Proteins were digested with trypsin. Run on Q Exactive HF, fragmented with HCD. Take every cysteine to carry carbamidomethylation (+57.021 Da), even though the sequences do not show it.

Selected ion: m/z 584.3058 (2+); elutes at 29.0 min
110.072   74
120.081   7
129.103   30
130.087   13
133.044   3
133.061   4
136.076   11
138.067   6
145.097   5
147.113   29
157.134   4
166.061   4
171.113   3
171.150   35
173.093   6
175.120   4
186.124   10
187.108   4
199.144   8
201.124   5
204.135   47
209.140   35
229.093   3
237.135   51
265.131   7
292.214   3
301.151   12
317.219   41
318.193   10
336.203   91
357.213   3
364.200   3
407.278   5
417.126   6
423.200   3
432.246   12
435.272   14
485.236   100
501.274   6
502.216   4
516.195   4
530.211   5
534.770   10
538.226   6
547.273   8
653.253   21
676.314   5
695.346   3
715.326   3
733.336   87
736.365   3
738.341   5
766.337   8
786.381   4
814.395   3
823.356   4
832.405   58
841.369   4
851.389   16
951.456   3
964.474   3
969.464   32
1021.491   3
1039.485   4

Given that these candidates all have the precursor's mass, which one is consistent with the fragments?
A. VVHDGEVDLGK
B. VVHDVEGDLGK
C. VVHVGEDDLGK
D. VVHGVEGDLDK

The answer is C.

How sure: confident
Ions assigned: H immonium = 110.072, y1-18 = 129.103, y1-17 = 130.087, y1 = 147.113, internal LG = 171.113, a2 = 171.150, y2-18 = 186.124, y2-17 = 187.108, b2 = 199.144, y2 = 204.135, internal VH-28 = 209.140, internal VH = 237.135, y3 = 317.219, b3-18 = 318.193, b3 = 336.203, a4 = 407.278, internal GEDD = 417.126, internal HVGE = 423.200, y4 = 432.246, b4 = 435.272, y9^2 = 485.236, y10^2 = 534.770, y5 = 547.273, y6 = 676.314, y7-18 = 715.326, y7 = 733.336, b7 = 736.365, y8-18 = 814.395, y8 = 832.405, b8 = 851.389, y9-18 = 951.456, b9 = 964.474, y9 = 969.464, b10 = 1021.491